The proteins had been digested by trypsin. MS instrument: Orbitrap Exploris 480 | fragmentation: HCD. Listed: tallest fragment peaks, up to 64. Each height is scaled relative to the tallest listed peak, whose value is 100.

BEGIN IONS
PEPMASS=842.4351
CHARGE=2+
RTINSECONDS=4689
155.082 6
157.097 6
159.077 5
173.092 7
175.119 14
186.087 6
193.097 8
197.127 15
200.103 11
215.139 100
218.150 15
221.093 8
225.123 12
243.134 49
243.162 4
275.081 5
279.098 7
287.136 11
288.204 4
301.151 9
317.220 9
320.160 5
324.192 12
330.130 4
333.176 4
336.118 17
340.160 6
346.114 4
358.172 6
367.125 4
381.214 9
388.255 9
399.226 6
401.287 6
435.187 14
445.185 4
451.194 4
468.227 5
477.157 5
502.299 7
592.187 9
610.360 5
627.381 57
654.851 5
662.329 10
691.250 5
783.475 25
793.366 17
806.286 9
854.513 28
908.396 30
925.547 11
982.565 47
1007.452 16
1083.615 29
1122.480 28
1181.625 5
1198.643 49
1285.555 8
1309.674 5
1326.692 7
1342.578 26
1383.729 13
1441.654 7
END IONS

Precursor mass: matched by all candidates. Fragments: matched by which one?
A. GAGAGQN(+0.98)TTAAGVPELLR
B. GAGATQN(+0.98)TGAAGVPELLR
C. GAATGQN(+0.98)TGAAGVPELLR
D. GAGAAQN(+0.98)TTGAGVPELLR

C - GAATGQN(+0.98)TGAAGVPELLR. Compare the matched b and y ions: 8 for A, 13 for B, 15 for C and 7 for D.

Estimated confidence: 99%
Fragment ions:
175.119  y1
200.103  b3
287.136  internal TGQ
288.204  y2
301.151  b4
340.160  b5-H2O
358.172  b5
401.287  y3
610.360  y5-NH3
627.381  y5
654.851  y13-H2O++
783.475  y7
854.513  y8
925.547  y9
982.565  y10
1083.615  y11
1181.625  y12-NH3
1198.643  y12
1309.674  y13-NH3
1326.692  y13
1383.729  y14